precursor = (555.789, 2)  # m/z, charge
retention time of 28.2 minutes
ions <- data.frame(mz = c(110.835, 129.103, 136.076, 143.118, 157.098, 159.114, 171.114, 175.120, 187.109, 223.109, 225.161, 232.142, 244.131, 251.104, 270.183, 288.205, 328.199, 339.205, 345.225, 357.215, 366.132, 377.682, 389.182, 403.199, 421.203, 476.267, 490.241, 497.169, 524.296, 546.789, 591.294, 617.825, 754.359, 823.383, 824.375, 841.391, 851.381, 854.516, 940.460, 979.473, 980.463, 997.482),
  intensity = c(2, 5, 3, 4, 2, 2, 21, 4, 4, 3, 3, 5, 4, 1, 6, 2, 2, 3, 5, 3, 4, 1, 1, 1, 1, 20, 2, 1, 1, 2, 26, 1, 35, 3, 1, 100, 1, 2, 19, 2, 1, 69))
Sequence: IGVSYDMLGR [high]
Modifications: none; Elemental formula: C48H79N13O15S; Explained intensity: 95%; Bonds covered: 9 of 9; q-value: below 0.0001; Precursor neutral mass: 1109.563 Da; Order not shown by the fragments: none
Explained peaks:
- internal GV-CO, 129.103
- immonium Y, 136.076
- a2, 143.118
- internal GV, 157.098
- internal VS-CO, 159.114
- b2, 171.114
- y1, 175.120
- internal VS, 187.109
- internal SY-CO, 223.109
- y2, 232.142
- internal GVS, 244.131
- internal SY, 251.104
- b3, 270.183
- y3-NH3, 328.199
- b4-H2O, 339.205
- y3, 345.225
- b4, 357.215
- internal SYD, 366.132
- y6^2, 377.682
- y7^2, 421.203
- y4, 476.267
- y9-H2O^2, 490.241
- internal SYDM, 497.169
- y5, 591.294
- y6, 754.359
- y7-H2O, 823.383
- y7, 841.391
- y8, 940.460
- y9-H2O, 979.473
- y9-NH3, 980.463
- y9, 997.482

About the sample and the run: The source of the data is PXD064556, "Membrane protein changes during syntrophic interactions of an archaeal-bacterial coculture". Species listed for the study: Nitratidesulfovibrio vulgaris str. Hildenborough and Methanococcus maripaludis S2. Peptides were produced with trypsin as the protease. Spectra were acquired by HCD fragmentation; the instrument was Orbitrap Exploris 480.